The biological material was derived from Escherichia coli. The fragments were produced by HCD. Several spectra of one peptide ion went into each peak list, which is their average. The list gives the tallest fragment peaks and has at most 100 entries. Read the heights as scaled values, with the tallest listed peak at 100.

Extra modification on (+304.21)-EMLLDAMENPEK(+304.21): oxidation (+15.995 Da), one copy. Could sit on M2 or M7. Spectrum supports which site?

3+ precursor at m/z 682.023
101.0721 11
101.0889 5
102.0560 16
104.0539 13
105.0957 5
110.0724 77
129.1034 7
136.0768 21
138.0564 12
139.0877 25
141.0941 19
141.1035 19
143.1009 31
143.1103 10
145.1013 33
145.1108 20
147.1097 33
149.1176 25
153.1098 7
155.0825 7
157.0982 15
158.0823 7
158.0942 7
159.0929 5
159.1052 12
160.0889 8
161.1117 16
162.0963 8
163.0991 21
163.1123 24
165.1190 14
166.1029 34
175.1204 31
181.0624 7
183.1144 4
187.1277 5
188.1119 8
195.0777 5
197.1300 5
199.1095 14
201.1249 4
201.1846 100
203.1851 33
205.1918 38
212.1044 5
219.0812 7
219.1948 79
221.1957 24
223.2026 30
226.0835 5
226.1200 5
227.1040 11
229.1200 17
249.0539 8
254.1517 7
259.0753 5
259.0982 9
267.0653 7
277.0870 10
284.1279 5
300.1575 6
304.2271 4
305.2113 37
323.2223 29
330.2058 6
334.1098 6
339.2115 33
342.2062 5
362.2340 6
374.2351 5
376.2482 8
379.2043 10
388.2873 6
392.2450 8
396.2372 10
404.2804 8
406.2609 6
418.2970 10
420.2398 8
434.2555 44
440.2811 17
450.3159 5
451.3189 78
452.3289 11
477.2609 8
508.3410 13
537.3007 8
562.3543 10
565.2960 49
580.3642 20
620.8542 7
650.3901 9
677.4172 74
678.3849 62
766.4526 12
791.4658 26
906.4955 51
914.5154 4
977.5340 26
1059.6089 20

The location is M7: (+304.21)-EMLLDAM(+15.99)ENPEK(+304.21). The ions b2 at 565.2960, b3 at 678.3849 and b5 at 906.4955 fit M7 and not M2.

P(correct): 99%
Fragment ions:
451.3189 y1 +K(+304.21)
580.3642 y2 +E
677.4172 y3 +P
339.2115 y3++
396.2372 y4++ +N
434.2555 b1 +(+304.21)-E
565.2960 b2 +M
678.3849 b3 +L
791.4658 b4 +L
906.4955 b5 +D
977.5340 b6 +A
562.3543 y2-H2O
330.2058 y3-H2O++
406.2609 a1
537.3007 a2
650.3901 a3
300.1575 internal LDA
334.1098 internal DAM(+15.99)
342.2062 internal LLD
102.0560 imm. E
104.0539 imm. M
305.2113 tag ion
452.3289 y1 isotope